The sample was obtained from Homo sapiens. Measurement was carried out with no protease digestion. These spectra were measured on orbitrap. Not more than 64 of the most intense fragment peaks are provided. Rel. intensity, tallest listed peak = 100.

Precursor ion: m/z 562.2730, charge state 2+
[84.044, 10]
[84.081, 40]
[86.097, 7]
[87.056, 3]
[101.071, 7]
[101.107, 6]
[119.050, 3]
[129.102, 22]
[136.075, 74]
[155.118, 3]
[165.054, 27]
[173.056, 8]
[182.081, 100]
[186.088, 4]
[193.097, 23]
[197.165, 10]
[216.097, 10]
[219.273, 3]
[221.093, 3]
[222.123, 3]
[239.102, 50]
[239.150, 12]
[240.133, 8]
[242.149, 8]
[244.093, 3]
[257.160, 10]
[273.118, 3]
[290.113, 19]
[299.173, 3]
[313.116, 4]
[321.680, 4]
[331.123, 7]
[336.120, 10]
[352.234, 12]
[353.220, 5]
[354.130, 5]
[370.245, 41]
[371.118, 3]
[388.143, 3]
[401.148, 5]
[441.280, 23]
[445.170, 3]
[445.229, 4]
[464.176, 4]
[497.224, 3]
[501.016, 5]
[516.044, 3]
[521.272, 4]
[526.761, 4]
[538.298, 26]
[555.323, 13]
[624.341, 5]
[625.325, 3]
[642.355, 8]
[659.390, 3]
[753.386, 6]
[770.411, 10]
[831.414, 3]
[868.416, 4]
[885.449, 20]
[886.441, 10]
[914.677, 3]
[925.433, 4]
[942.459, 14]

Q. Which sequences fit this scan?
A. {"KQIANSQDGY": "confident"}

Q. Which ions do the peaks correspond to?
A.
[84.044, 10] immonium Q-NH3
[84.081, 40] immonium K-NH3
[86.097, 7] immonium L/I
[87.056, 3] immonium N
[101.071, 7] immonium Q
[101.107, 6] a1
[119.050, 3] ?
[129.102, 22] ?
[136.075, 74] immonium Y
[155.118, 3] ?
[165.054, 27] ?
[173.056, 8] internal DG
[182.081, 100] y1
[186.088, 4] internal AN
[193.097, 23] ?
[197.165, 10] ?
[216.097, 10] internal SQ
[219.273, 3] ?
[221.093, 3] y2-H2O
[222.123, 3] ?
[239.102, 50] y2
[239.150, 12] b2-H2O
[240.133, 8] b2-NH3
[242.149, 8] internal QI
[244.093, 3] internal QD
[257.160, 10] b2
[273.118, 3] internal ANS
[290.113, 19] ?
[299.173, 3] internal IAN
[313.116, 4] internal SQD-H2O
[321.680, 4] b6++
[331.123, 7] internal SQD
[336.120, 10] y3-H2O
[352.234, 12] b3-H2O
[353.220, 5] b3-NH3
[354.130, 5] y3
[370.245, 41] b3
[371.118, 3] ?
[388.143, 3] internal SQDG
[401.148, 5] ?
[441.280, 23] b4
[445.170, 3] ?
[445.229, 4] ?
[464.176, 4] y4-H2O
[497.224, 3] ?
[501.016, 5] ?
[516.044, 3] ?
[521.272, 4] ?
[526.761, 4] ?
[538.298, 26] b5-NH3
[555.323, 13] b5
[624.341, 5] b6-H2O
[625.325, 3] b6-NH3
[642.355, 8] b6
[659.390, 3] ?
[753.386, 6] b7-NH3
[770.411, 10] b7
[831.414, 3] ?
[868.416, 4] b8-NH3
[885.449, 20] b8
[886.441, 10] ?
[914.677, 3] ?
[925.433, 4] b9-NH3
[942.459, 14] b9

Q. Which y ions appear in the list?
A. y1, y2 and y3.

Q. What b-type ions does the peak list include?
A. b2, b3, b4, b5, b6, b7, b8 and b9.

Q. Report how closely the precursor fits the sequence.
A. That is an error of +0.8 ppm, since the calculated m/z is 562.2726.